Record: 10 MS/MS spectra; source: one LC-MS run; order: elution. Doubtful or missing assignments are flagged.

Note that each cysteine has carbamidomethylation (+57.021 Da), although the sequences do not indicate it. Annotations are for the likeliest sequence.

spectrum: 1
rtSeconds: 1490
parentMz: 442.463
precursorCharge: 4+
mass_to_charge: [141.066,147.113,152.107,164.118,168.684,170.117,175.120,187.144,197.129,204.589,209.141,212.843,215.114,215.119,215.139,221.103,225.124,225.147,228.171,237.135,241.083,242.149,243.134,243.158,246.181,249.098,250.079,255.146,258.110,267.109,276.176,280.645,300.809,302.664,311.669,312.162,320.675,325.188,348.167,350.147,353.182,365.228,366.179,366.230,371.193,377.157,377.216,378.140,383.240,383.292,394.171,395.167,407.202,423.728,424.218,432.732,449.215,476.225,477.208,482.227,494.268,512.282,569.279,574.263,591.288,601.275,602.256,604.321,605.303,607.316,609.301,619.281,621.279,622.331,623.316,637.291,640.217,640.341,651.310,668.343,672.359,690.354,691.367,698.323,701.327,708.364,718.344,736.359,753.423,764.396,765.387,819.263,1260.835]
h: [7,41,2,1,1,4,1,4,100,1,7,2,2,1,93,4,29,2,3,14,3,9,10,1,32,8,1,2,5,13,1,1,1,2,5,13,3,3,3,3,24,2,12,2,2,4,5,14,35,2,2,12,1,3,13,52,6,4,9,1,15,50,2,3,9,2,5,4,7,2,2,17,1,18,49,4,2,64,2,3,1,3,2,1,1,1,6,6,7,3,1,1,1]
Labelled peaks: none
Candidate: no confident match
Some peaks fit a peptide that may have been co-isolated: EIQEHVK, charge 2, m/z 441.74; its peaks: y1 147.113, b2 243.134, y2 246.181, b3 371.193, y3 383.240, y4 512.282, b5 637.291, y5 640.341, b6 736.359, y6 753.423

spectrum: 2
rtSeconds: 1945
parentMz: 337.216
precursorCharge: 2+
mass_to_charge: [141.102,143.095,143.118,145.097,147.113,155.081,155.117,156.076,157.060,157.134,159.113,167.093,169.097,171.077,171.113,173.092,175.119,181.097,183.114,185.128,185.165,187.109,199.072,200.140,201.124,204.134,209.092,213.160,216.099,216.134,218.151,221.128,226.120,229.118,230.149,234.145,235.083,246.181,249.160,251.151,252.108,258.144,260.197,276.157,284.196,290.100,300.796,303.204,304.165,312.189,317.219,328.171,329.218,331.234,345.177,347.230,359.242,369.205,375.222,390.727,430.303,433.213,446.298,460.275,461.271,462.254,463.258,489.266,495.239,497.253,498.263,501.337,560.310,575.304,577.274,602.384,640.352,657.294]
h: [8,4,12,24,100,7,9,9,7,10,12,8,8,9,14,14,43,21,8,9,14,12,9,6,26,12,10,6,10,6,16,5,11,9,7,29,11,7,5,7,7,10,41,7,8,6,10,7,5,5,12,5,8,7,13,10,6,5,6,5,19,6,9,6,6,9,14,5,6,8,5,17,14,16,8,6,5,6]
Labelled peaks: {"y1 +K": 147.113, "y2 +A": 218.151, "y3 +L": 331.234, "y4 +V": 430.303, "y5 +A": 501.337, "y6 +T": 602.384, "b2 +AT": 173.092, "y2-H2O": 200.140, "y2-NH3": 201.124, "b2-H2O": 155.081, "b3-H2O": 226.120, "a2": 145.097, "a3": 216.134, "int AVL": 284.196}
Candidate: ATAVLAK
ID confidence: 0.95
Other possibilities: none close

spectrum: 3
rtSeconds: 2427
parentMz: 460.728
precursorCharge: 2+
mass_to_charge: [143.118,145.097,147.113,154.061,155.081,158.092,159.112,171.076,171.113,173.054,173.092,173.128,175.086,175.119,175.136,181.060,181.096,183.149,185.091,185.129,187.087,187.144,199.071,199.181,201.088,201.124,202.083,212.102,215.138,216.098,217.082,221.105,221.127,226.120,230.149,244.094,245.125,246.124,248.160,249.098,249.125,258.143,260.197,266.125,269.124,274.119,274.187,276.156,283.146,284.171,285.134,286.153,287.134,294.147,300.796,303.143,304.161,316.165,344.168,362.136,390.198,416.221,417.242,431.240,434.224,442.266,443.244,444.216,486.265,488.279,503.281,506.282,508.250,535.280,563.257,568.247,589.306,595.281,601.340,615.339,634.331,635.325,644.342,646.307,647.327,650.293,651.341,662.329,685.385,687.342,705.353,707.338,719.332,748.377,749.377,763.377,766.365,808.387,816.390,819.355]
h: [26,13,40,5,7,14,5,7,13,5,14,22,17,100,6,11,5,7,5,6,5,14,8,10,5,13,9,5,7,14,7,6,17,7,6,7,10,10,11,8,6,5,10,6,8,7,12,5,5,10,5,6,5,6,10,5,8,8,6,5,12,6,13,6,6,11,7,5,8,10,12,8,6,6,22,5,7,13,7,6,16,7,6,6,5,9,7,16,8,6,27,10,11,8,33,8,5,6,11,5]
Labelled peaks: none
Candidate: no reliable match

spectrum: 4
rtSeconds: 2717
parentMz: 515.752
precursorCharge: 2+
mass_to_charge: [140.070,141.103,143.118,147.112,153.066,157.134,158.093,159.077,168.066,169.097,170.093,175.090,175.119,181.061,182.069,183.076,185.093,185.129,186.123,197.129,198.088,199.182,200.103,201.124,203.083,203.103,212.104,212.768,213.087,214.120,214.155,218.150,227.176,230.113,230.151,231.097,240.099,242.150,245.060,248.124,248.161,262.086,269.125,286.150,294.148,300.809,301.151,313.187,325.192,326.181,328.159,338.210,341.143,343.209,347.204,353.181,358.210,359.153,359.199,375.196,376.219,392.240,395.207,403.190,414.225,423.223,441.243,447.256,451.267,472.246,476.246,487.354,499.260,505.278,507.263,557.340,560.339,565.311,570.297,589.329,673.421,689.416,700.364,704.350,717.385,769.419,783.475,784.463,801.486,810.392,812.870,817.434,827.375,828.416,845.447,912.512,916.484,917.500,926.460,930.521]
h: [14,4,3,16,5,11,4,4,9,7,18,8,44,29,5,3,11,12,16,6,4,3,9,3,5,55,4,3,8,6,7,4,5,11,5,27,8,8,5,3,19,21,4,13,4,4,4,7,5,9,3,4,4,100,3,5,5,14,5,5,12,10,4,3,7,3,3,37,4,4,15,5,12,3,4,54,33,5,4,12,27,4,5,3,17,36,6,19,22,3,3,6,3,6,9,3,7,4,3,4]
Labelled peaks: {"y1 +R": 175.119, "y3 +TA": 347.204, "y5 +PI": 557.340, "y7 +PD": 769.419, "b2 +NM[+15.9949]": 262.086, "y1-NH3": 158.093, "b2-CH4SO": 198.088, "b2-NH3": 245.060}
Candidate: NM[+15.9949]PDPITAR
ID confidence: 0.30
Other possibilities: none close
Apparently also in the isolation window: LAQQLTAER, charge 2, m/z 515.29; its peaks: b2 185.129, b3 313.187, y3 375.196, b4 441.243, y4 476.246, y5 589.329, y6 717.385, y7 845.447, y8 916.484

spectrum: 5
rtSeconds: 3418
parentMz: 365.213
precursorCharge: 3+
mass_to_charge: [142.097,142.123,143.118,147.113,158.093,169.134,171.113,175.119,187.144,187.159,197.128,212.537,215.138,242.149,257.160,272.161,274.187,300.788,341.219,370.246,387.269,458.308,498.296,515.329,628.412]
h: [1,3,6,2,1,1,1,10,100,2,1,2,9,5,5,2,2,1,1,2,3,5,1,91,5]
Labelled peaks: {"y1 +R": 175.119, "y2 +V": 274.187, "y3 +L": 387.269, "y4 +A": 458.308, "y5 +G": 515.329, "y1-NH3": 158.093, "y2-NH3": 257.160, "y3-NH3": 370.246, "int GAL": 242.149, "int VGAL": 341.219}
Candidate: GRHEVGALVR
ID confidence: 0.95
Other possibilities: none close

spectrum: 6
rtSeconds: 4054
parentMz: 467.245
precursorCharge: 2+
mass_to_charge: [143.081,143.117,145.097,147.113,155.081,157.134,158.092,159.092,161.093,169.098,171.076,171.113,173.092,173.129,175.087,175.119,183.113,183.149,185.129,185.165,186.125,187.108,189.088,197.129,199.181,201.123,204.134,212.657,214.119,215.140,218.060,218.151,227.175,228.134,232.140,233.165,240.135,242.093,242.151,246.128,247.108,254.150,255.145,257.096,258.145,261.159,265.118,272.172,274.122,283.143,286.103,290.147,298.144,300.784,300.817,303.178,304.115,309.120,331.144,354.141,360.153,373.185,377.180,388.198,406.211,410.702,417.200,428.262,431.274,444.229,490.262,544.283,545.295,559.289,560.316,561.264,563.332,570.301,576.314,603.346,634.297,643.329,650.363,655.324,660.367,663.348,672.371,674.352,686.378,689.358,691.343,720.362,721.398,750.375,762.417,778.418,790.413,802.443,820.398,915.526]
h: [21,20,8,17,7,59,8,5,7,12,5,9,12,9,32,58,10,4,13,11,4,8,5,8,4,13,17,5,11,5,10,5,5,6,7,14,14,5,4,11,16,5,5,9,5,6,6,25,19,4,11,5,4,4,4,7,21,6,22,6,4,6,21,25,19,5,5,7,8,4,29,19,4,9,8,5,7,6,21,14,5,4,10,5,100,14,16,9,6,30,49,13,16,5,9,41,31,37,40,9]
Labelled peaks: {"y1 +R": 175.119, "y2 +G": 232.140, "y3 +A": 303.178, "y6 +EEL": 674.352, "y7 +K": 802.443, "y1-NH3": 158.092}
Candidate: MKEELAGR
ID confidence: 0.80
Other possibilities: none close

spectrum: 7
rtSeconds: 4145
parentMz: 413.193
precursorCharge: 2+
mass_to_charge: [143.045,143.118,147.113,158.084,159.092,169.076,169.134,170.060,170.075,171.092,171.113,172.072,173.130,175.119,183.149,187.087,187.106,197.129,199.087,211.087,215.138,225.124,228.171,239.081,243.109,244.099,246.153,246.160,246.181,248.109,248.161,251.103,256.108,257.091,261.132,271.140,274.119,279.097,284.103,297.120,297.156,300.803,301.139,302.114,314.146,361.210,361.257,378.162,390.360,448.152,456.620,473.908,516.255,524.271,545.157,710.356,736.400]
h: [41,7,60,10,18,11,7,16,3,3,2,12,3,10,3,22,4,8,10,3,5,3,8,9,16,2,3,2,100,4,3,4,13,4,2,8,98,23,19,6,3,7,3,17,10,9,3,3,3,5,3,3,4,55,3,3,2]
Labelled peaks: none
Candidate: unidentified

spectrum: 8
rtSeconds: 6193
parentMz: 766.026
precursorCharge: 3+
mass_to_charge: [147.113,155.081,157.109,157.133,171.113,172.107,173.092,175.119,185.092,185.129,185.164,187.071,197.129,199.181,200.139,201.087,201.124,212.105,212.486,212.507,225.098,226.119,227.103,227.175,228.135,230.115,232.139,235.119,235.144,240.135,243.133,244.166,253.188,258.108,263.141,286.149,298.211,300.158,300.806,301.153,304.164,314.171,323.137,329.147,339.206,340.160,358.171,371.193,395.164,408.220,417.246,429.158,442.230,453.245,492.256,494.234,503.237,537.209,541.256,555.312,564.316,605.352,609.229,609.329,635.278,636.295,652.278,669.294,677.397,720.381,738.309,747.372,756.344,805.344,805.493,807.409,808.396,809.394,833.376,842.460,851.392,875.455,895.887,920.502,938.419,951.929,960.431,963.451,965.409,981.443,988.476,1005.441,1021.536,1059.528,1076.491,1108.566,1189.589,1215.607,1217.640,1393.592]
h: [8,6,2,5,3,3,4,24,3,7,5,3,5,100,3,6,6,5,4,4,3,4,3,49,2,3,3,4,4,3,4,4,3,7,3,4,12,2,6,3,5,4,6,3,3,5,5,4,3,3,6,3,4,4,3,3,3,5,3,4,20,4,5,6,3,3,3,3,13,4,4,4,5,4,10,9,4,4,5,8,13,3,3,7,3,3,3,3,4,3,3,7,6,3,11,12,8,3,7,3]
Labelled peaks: none
Candidate: no reliable match
Some peaks fit a peptide that may have been co-isolated: AADHVEDLPGALSTLSDLHAHK, charge 3, m/z 766.39; its peaks: y1 147.113, b3 258.108, b5 494.234, y5 605.352, y6 720.381, b7 738.309, y7 807.409, b8 851.392, y9 1021.536, b12 1189.589

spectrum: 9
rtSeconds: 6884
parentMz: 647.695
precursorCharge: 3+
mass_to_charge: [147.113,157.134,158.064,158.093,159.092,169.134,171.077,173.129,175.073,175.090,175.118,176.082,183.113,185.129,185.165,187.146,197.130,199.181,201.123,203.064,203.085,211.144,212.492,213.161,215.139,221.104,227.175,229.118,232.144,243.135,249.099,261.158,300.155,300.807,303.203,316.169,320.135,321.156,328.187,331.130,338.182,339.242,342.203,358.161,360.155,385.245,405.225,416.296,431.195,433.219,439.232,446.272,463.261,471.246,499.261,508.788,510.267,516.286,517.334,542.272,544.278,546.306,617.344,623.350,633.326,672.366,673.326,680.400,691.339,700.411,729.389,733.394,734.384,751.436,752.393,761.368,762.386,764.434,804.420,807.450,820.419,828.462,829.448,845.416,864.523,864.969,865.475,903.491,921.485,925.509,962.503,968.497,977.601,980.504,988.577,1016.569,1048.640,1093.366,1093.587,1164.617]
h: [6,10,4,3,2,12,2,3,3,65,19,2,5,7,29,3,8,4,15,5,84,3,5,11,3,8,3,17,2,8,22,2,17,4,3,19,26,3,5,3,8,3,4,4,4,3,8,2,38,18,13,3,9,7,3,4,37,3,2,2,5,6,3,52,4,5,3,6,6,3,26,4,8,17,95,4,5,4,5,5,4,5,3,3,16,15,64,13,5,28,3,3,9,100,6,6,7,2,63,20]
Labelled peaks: none
Candidate: unassigned
Some peaks fit a peptide that may have been co-isolated: MALDIEIATYR, charge 2, m/z 648.33; its peaks: y1 175.118, b2 203.085, b3 316.169, y2 338.182, b4 431.195, y3 439.232, y4 510.267, b5 544.278, y5 623.350, b6 673.326, y6 752.393, y7 865.475, y8 980.504, y9 1093.587

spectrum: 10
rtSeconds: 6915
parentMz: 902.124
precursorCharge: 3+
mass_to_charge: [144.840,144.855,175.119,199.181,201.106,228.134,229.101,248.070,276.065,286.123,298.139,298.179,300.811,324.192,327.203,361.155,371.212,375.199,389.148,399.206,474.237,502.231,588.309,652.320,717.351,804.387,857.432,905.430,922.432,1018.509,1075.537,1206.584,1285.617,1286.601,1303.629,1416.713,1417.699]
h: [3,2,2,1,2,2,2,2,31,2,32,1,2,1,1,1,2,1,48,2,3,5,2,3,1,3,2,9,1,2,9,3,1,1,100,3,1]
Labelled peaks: none
Candidate: unidentified
Some peaks fit a peptide that may have been co-isolated: DCLIPMGITSENVAER, charge 2, m/z 902.94; its peaks: y1 175.119, b2 276.065, y3 375.199, b3 389.148, b4 502.231, y5 588.309, y6 717.351, y7 804.387, y8 905.430, y9 1018.509, y10 1075.537, y11 1206.584, y12 1303.629, y13 1416.713

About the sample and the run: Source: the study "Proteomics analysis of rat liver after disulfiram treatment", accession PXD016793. The specimen is from Rattus norvegicus. Recorded for this sample: strain: Sprague-Dawley; material: liver; treatment: none (standard diet alone); dose: 0 mg/kg body weight; medium: standard diet; time: 12 weeks. For digestion, trypsin was used. Instrument: Q Exactive; fragmentation: HCD.